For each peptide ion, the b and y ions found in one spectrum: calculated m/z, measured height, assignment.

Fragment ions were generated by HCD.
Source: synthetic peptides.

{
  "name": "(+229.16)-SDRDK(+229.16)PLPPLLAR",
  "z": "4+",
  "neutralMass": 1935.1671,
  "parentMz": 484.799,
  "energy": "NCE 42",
  "peaks": [[175.119,74,"y1"],[246.156,12,"y2"],[285.192,10,"y5^2"],[294.669,9,"b3^2"],[317.202,6,"b1"],[333.719,13,"y6^2"],[352.182,42,"b4^2"],[354.210,15,"b5^3"],[359.240,25,"y3"],[386.561,13,"b6^3"],[424.255,45,"b7^3"],[432.229,27,"b2"],[456.606,49,"b8^3"],[472.324,24,"y4"],[488.957,35,"b9^3"],[526.652,13,"b10^3"],[530.811,7,"b5^2"],[564.347,4,"b11^3"],[569.377,100,"y5"],[579.338,10,"b6^2"],[588.026,5,"b12^3"],[617.416,8,"y9^2"],[635.880,13,"b7^2"],[666.430,64,"y6"],[674.929,3,"y10^2"],[684.406,4,"b8^2"],[703.357,15,"b4"],[732.932,4,"b9^2"],[779.514,4,"y7"],[789.474,5,"b10^2"],[876.567,16,"y8"]]
}

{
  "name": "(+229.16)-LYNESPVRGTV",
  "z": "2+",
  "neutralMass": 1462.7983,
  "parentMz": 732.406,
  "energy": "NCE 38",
  "peaks": [[118.086,7,"y1"],[219.134,7,"y2"],[343.254,100,"b1"],[432.257,10,"y4"],[506.318,36,"b2"],[531.325,4,"y5"],[594.832,33,"b8^2"],[620.361,30,"b3"],[623.343,4,"b9^2"],[628.378,19,"y6"],[673.867,17,"b10^2"],[715.410,70,"y7"],[749.403,58,"b4"],[836.435,85,"b5"],[844.452,13,"y8"],[933.488,6,"b6"],[958.495,26,"y9"],[1032.556,20,"b7"],[1121.559,57,"y10"]]
}

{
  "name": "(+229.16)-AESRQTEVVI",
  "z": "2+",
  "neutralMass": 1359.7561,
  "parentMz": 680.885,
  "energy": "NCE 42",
  "peaks": [[132.102,6,"y1"],[231.170,13,"y2"],[301.207,15,"b1"],[401.224,5,"b5^2"],[430.250,30,"b2"],[451.748,8,"b6^2"],[516.270,100,"b7^2"],[517.282,25,"b3"],[565.804,29,"b8^2"],[615.338,9,"b9^2"],[673.383,8,"b4"],[902.489,1,"b6"],[931.521,10,"y8"],[1031.532,13,"b7"],[1060.563,3,"y9"],[1130.600,4,"b8"]]
}

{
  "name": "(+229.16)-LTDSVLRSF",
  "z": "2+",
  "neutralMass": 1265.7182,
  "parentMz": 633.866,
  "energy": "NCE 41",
  "peaks": [[166.086,15,"y1"],[253.118,13,"y2"],[343.254,27,"b1"],[409.219,9,"y3"],[444.302,9,"b2"],[507.811,14,"b7^2"],[522.303,9,"y4"],[551.327,7,"b8^2"],[559.329,96,"b3"],[621.372,4,"y5"],[646.361,100,"b4"],[708.404,96,"y6"],[745.429,79,"b5"],[823.431,10,"y7"],[858.513,28,"b6"],[924.479,27,"y8"]]
}

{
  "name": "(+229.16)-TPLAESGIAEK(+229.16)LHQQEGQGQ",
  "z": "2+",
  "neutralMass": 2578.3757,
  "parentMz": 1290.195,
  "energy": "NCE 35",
  "peaks": [[331.218,100,"b1"],[541.355,27,"b3"],[612.392,25,"b4"],[646.279,8,"y6"],[741.434,37,"b5"],[774.338,9,"y7"],[778.458,14,"b11^2"],[828.466,17,"b6"],[835.000,10,"b12^2"],[885.488,22,"b7"],[903.530,28,"b13^2"],[911.397,29,"y8"],[967.559,43,"b14^2"],[998.572,19,"b8"],[1024.481,10,"y9"],[1031.589,44,"b15^2"],[1069.609,17,"b9"],[1096.110,43,"b16^2"],[1124.620,11,"b17^2"],[1125.090,47,"y19^2"],[1188.650,36,"b18^2"],[1198.652,26,"b10"],[1217.161,20,"b19^2"],[1381.739,11,"y10"],[1668.994,11,"b12"]]
}

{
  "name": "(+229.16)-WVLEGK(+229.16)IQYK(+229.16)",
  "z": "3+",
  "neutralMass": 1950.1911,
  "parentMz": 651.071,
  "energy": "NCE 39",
  "peaks": [[376.276,64,"y1"],[416.250,100,"b1"],[515.318,66,"b2"],[539.339,48,"y2"],[569.373,10,"y5^2"],[586.366,54,"b6^2"],[597.884,72,"y6^2"],[628.402,33,"b3"],[642.908,28,"b7^2"],[662.405,37,"y7^2"],[667.398,52,"y3"],[706.937,32,"b8^2"],[718.948,64,"y8^2"],[757.445,33,"b4"],[768.482,65,"y9^2"],[780.482,31,"y4"],[788.469,13,"b9^2"],[814.466,8,"b5"],[1194.761,5,"y6"],[1323.804,3,"y7"],[1436.888,3,"y8"]]
}